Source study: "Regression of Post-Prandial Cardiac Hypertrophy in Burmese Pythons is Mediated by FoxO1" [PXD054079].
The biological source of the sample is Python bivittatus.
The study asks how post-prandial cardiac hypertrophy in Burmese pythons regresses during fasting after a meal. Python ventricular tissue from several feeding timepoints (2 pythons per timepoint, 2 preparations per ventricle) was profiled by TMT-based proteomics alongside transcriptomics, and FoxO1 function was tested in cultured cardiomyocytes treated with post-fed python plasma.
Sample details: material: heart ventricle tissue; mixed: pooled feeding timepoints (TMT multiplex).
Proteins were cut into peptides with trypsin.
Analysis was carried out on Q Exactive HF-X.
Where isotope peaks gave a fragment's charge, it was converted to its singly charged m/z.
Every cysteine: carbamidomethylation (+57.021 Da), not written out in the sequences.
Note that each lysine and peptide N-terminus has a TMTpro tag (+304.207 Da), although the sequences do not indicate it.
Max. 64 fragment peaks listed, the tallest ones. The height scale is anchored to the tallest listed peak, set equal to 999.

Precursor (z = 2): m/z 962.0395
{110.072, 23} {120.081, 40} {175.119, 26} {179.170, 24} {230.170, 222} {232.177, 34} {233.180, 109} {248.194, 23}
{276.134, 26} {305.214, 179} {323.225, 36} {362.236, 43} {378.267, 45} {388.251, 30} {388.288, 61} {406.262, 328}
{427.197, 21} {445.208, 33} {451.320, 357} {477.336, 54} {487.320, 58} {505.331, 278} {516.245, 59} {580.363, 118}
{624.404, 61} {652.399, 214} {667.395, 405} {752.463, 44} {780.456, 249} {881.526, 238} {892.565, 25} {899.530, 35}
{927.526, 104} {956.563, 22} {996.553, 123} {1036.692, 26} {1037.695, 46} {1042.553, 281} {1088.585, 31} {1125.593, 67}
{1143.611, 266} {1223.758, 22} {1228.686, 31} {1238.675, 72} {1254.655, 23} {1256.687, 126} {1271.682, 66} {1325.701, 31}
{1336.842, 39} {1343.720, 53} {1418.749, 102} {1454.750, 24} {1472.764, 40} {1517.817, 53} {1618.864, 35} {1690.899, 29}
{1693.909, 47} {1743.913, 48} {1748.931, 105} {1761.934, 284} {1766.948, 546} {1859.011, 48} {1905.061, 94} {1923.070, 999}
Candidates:
- TVFQFDTISEK (prob. 0.99)
PTMs: only the fixed ones
Formula: C76[13C]14H141N15[15N]4O26
Error: -0.1 ppm
Matched intensity: 70%
Bond coverage: 10 of 10
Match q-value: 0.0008
Organism: Python bivittatus
Specificity: one end was not made by the enzyme
Peak labels: 120.081: F immonium; 276.134: int. FQ; 305.214: tag ion; 378.267: a1+; 406.262: b1+; 451.320: y1+; 477.336: a2+; 487.320: b2-H2O+; 505.331: b2+; 580.363: y2+; 624.404: a3+; 652.399: b3+; 667.395: y3+; 752.463: a4+; 780.456: b4+; 881.526: y5+; 899.530: a5+; 927.526: b5+; 996.553: y6+; 1042.553: b6+; 1125.593: b7-H2O+; 1143.611: b7+; 1228.686: a8+; 1238.675: b8-H2O+; 1254.655: y8-NH3+; 1256.687: b8+; 1271.682: y8+; 1325.701: b9-H2O+; 1343.720: b9+; 1418.749: y9+; 1454.750: b10-H2O+; 1472.764: b10+; 1517.817: y10+; 1923.070: prec+